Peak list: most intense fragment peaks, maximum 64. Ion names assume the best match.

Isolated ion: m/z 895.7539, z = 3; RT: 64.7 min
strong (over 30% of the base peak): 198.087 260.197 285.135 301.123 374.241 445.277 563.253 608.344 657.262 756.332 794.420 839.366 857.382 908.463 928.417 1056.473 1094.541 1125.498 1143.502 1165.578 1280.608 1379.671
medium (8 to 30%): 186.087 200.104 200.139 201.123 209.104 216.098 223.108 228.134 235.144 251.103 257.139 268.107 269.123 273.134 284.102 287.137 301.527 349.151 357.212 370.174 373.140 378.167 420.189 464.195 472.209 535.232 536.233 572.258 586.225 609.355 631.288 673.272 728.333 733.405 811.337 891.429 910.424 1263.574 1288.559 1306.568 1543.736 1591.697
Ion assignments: internal AN at 186.087 | internal QS-H2O at 198.087 | internal AQ at 200.104 | internal NI-CO at 200.139 | internal VT at 201.123 | internal QS at 216.098 | internal SY-CO at 223.108 | internal NI at 228.134 | internal SY at 251.103 | a2 at 257.139 | y2 at 260.197 | internal AQS-H2O at 269.123 | b2 at 285.135 | internal AQS at 287.137 | internal YAN at 349.151 | y3-NH3 at 357.212 | y3 at 374.241 | internal YVD at 378.167 | b8-H2O^2+ at 420.189 | y4 at 445.277 | internal NWY at 464.195 | internal NWYA at 535.232 | b11-H2O^2+ at 563.253 | b11^2+ at 572.258 | b5 at 586.225 | y5 at 608.344 | b6 at 657.262 | a7 at 728.333 | b7 at 756.332 | y6 at 794.420 | b8-H2O at 839.366 | b8 at 857.382 | y7-NH3 at 891.429 | y7 at 908.463 | b9 at 928.417 | b10 at 1056.473 | y8 at 1094.541 | b11-H2O at 1125.498 | b11 at 1143.502 | y9 at 1165.578 | y10-NH3 at 1263.574 | y10 at 1280.608 | b12-H2O at 1288.559 | b12 at 1306.568 | y11 at 1379.671 | b15 at 1591.697
Proposed sequence: FHN(+0.98)GEAVTAQSYVDAWNWYANIK
Confidence in the match: 0.95
Other candidates: none in contention
PTMs: deamidation on N3
Calculated mass: 2684.2296 Da
Mass error: +3.8 ppm
Backbone bonds with an ion: 18 of 22
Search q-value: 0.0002
Measured neutral mass: 2684.240 Da

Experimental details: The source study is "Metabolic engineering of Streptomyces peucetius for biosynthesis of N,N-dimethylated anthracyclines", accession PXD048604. The sample originates from Streptomyces peucetius subsp. caesius. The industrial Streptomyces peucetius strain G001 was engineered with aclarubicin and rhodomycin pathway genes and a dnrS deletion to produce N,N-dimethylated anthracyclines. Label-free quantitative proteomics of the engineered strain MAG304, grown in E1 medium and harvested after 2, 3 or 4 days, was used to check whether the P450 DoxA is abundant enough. Enzymatic digestion was performed using trypsin. Tandem mass spectra were obtained on Q Exactive HF by means of HCD fragmentation.